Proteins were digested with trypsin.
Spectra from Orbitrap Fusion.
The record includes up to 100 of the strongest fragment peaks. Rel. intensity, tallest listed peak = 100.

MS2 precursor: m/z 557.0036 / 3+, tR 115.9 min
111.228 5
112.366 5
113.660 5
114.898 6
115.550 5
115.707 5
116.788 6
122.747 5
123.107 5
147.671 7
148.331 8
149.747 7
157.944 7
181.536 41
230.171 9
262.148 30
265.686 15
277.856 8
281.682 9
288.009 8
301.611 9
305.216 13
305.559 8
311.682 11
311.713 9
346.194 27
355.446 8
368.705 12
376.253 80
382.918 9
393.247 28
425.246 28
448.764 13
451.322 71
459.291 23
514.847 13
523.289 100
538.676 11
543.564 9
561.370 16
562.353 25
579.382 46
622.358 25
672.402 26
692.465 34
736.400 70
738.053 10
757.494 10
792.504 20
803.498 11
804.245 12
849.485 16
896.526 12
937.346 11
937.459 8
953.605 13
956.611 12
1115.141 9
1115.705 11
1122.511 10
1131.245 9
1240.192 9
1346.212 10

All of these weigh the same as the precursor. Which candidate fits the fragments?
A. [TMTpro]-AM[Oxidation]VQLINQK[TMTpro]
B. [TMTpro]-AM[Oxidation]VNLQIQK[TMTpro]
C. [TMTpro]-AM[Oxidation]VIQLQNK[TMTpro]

Candidate B: [TMTpro]-AM[Oxidation]VNLQIQK[TMTpro]. b and y ions with a match: 5 for A, 8 for B and 4 for C.

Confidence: 0.99
Explained peaks:
* 451.32 = y1
* 579.38 = y2
* 692.47 = y3
* 376.25 = b1
* 523.29 = b2
* 622.36 = b3
* 736.40 = b4
* 849.49 = b5
* 561.37 = y2-H2O
* 562.35 = y2-NH3
* 281.68 = y2-NH3++
* 803.50 = y4-NH3
* 459.29 = b2-CH4SO
* 672.40 = b4-CH4SO
* 305.22 = whole tag